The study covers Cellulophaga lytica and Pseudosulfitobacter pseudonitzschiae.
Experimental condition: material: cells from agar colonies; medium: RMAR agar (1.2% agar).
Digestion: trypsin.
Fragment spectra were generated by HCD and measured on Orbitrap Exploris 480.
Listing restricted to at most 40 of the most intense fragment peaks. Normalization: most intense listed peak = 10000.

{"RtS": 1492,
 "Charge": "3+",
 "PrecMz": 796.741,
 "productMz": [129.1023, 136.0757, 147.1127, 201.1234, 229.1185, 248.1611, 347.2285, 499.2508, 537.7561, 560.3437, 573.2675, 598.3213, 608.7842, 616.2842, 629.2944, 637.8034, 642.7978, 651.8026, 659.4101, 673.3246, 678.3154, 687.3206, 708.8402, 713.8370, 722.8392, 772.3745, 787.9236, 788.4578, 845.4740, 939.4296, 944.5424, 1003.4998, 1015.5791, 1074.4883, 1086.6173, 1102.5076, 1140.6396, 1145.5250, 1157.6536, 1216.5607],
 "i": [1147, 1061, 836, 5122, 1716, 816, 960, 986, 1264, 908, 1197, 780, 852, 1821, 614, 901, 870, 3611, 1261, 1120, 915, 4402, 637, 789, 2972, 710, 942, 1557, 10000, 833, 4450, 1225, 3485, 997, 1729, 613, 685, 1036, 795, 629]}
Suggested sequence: DITEKHGGTYEAAAVGEVNVVTK (prob. 0.99)
Modified residues: none | Monoisotopic mass: 2387.1969 Da | Matched intensity: 78% | Backbone bonds with an ion: 13 of 22 | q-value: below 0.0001 | Source protein: Phosphoglucosamine mutase (Celly_2816, F0RBI3) | Species: Cellulophaga lytica | Measured neutral mass: 2387.201 Da
Peak annotations:
y1-H2O	129.1023
Y immonium	136.0757
y1	147.1127
a2	201.1234
b2	229.1185
y2	248.1611
y3	347.2285
y5	560.3437
b11(2+)	616.2842
b12-H2O(2+)	642.7978
b12(2+)	651.8026
y6	659.4101
b13-H2O(2+)	678.3154
b13(2+)	687.3206
b14-H2O(2+)	713.8370
b14(2+)	722.8392
b15(2+)	772.3745
y7	788.4578
y8	845.4740
y9	944.5424
y10	1015.5791
y11	1086.6173
b10	1102.5076
y12	1157.6536